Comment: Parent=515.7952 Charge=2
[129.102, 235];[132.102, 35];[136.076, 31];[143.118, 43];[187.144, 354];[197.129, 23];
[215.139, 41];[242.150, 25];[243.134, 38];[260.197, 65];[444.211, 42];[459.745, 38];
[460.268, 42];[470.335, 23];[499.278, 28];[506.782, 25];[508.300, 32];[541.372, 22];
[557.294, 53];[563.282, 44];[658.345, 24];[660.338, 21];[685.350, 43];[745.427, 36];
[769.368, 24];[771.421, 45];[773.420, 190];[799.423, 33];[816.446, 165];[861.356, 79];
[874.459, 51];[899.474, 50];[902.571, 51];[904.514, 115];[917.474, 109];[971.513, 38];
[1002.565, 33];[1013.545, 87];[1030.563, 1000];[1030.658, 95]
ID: TLDAKEIQI
Conf.: 95%
Calculated mass: 1029.5706 Da
Precursor error: +5.1 ppm
Share of listed intensity explained: 26%
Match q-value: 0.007
Order not fixed by the main ion series: T1-L2, D3-E6
Assigned peaks:
132.102	y1+
187.144	a2+
197.129	b2-H2O+
215.139	b2+
242.150	y2-H2O+
243.134	y2-NH3+
444.211	DAKE internal
506.782	precursor-H2O++
658.345	b6+
771.421	b7+
799.423	y7-NH3+
816.446	y7+
899.474	b8+

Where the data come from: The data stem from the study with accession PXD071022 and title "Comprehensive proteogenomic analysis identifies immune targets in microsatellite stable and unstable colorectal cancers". In terms of species, the sample is from Homo sapiens. Conditions of this sample: material: primary tumor tissue (colon); clinical group: mucinous adenocarcinoma; extract: HLA class I peptides (W6/32 immunoprecipitation). Proteolytic digestion was not part of the sample preparation. Instrument for these spectra: Orbitrap Ascend.